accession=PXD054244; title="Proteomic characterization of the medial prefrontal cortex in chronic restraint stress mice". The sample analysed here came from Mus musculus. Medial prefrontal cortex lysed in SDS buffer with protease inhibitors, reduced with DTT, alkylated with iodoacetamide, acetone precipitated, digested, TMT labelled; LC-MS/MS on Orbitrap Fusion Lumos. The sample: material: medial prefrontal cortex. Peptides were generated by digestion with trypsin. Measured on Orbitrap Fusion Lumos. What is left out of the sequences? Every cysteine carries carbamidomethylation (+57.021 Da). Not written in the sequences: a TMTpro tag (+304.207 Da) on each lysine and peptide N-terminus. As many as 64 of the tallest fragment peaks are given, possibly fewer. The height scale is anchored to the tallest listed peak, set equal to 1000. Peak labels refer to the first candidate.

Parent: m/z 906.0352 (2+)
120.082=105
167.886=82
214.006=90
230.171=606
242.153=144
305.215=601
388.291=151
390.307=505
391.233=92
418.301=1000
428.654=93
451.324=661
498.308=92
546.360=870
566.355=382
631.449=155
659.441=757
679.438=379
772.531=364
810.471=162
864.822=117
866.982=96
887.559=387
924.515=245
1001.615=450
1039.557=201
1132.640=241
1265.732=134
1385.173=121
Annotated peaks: 451.324 (y1), 1039.557 (y6), 1265.732 (y8), 418.301 (b1), 546.360 (b2), 659.441 (b3), 772.531 (b4), 390.307 (a1), 631.449 (a3), 242.153 (QL internal), 305.215 (tag ion)
Matches:
  LQLIEELCGK - very likely
Formula: C68[13C]14H141N15[15N]4O23S | Calculated monoisotopic mass: 1810.0520 Da | Bonds covered: 5 of 9 | Protein match: Nesprin-1 (Syne1, Q6ZWR6) | Precursor neutral mass: 1810.056 Da | Stretches of unproven order: E5-G9